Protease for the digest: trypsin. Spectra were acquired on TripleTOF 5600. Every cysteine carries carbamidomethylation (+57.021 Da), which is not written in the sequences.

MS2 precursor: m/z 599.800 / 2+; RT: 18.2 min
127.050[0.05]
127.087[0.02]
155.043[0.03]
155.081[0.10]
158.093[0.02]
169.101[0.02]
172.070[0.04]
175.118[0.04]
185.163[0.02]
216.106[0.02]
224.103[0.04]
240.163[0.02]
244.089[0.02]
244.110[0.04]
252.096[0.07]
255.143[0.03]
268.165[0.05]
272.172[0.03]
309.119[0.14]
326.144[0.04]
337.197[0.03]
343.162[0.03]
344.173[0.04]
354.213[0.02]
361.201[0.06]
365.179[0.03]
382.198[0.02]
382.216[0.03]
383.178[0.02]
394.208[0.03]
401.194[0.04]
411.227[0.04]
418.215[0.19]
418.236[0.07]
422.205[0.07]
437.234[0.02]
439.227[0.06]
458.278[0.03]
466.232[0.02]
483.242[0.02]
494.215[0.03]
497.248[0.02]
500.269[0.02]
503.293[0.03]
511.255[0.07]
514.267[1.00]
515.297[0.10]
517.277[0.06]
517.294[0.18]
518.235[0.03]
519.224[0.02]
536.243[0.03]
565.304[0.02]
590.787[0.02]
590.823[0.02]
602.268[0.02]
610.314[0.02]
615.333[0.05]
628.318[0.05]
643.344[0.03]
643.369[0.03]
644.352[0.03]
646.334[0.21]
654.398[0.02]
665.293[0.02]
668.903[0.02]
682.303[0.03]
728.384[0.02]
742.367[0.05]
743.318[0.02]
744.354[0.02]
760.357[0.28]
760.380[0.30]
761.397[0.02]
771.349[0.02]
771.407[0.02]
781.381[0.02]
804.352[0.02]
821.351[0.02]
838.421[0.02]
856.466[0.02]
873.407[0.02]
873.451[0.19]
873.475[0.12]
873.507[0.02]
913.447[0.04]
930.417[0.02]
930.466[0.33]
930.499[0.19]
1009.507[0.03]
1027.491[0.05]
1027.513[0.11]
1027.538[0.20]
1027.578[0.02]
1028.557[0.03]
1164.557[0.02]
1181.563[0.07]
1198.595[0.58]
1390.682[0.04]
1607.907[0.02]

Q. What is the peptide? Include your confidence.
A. GNPGLNEVGWR
Chance of being right: 99%
Lower-ranked matches: none

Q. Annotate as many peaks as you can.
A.
  514.267 y9++
  1198.595 p
  930.466 y8
  760.380 y6
  646.334 y5
  1027.538 y9
  873.451 y7
  418.215 y3
  517.294 y4
  309.119 b4-NH3
  155.081 internal PG
  252.096 b3-NH3
  422.205 b5-NH3
  361.201 y2
  439.227 b5
  628.318 y5-H2O
  268.165 internal PGL
  742.367 y6-H2O
  344.173 y2-NH3
  172.070 b2
  326.144 b4
  913.447 y8-NH3
  175.118 y1
  401.194 y3-NH3
  155.043 b2-NH3
  1009.507 y9-H2O
  682.303 b7
  343.162 internal NEV
  536.243 b6-NH3
  500.269 y4-NH3
  781.381 b8
  437.234 y7++
  158.093 y1-NH3
  665.293 b7-NH3
  127.087 internal PG-CO
  610.314 internal PGLNEV
  838.421 b9
  590.787 p-H2O++

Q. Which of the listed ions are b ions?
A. b2, b4, b5, b7, b8 and b9.

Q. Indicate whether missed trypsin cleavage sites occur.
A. The peptide contains none.

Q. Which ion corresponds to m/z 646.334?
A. m/z 646.334 = y5; the last 5 residues (EVGWR), charge 1+.

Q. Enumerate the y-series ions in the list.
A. y1, y2, y3, y4, y5, y6, y7, y8 and y9.